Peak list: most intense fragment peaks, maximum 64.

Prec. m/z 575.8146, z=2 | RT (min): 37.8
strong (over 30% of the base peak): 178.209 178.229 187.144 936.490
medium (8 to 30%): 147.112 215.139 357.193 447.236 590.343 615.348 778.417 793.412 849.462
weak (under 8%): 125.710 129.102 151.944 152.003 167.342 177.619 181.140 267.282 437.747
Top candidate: TISAYK[GG]TPR (prob. 99%)
Theoretical neutral mass: 1149.6142 Da; Precursor mass error: +0.4 ppm; Share of listed intensity explained: 53%; Cleavages seen: 4 of 8; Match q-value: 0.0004; Source protein: GTPase-activating protein and VPS9 domain-containing protein 1 (GAPVD1, Q14C86); Position in protein: 1383-1391; Protein's organism: Homo sapiens; Order not fixed by the main ion series: T1-I2, A4-Y5, T7-R9
Fragment annotation:
y7 936.49
a2 187.14
b6 778.42
y4 615.35
b2 215.14
y6 849.46

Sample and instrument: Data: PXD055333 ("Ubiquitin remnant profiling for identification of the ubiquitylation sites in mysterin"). Sampled organism(s): Homo sapiens. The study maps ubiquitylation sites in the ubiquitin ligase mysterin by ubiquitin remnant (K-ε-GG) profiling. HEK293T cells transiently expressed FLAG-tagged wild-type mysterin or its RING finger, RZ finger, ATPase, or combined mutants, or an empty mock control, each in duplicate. Recorded for this sample: strain: HEK293T; material: cells; genotype: mysterin RING finger mutant (H4014N) overexpression; extract: K-ε-GG ubiquitin remnant peptide enrichment. Peptides were generated by digestion with trypsin. Fragmentation by HCD; spectra measured on Orbitrap Fusion Lumos.